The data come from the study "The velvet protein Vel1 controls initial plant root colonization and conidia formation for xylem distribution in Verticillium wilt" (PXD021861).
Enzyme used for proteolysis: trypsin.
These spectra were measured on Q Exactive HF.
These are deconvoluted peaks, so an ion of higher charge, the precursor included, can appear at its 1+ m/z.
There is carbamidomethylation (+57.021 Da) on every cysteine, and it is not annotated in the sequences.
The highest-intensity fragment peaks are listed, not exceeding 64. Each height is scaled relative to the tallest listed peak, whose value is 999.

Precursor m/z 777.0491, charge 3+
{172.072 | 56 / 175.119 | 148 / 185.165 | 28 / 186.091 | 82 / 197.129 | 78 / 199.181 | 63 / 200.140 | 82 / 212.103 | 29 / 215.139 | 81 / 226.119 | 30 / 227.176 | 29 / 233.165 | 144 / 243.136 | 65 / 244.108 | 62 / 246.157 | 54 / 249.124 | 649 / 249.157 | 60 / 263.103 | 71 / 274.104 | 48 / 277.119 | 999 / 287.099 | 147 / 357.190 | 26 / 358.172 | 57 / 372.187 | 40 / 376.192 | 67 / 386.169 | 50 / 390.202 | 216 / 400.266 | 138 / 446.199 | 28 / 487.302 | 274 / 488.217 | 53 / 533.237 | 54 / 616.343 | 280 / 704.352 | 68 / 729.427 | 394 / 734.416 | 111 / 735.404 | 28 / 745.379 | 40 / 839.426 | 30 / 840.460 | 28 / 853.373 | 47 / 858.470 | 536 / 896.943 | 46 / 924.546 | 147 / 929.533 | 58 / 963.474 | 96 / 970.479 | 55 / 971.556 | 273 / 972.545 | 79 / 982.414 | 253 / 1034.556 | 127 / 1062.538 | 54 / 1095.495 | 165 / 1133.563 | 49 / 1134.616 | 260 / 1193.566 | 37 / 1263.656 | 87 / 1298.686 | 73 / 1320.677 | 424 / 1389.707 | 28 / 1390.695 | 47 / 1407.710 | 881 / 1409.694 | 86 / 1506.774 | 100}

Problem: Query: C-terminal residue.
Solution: Arginine, symbol R.

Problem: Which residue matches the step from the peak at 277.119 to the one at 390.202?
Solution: Measured gap 113.083 versus residue mass 113.084: a match to leucine or isoleucine (L/I).

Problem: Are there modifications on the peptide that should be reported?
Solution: No reportable modification.

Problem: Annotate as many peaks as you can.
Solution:
y1 +R: 175.119
y3 +PK: 400.266
y4 +S: 487.302
y5 +E: 616.343
y6 +L: 729.427
y7 +E: 858.470
y8 +L: 971.556
y9 +Y: 1134.616
y10 +E: 1263.656
y11 +G: 1320.677
y12 +S: 1407.710
y12++: 704.352
y13 +V: 1506.774
y15++ +GN: 839.426
y16++ +D: 896.943
y17++ +F: 970.479
b2 +FE: 277.119
b3 +L: 390.202
y7-H2O: 840.460
y12-H2O: 1389.707
y12-NH3: 1390.695
y13-NH3++: 745.379
b3-H2O: 372.187
a2: 249.124
internal GN: 172.072
internal EL-CO: 215.139
internal EL: 243.136
internal FD: 263.103
internal SGE: 274.104
internal DGN: 287.099
internal GNVS: 358.172
internal DGNV: 386.169

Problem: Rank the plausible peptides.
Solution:
1. FELFDGNVSGEYLELESPKR	0.99

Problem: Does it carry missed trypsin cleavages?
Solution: Cleavage was missed after K19, for a total of 1.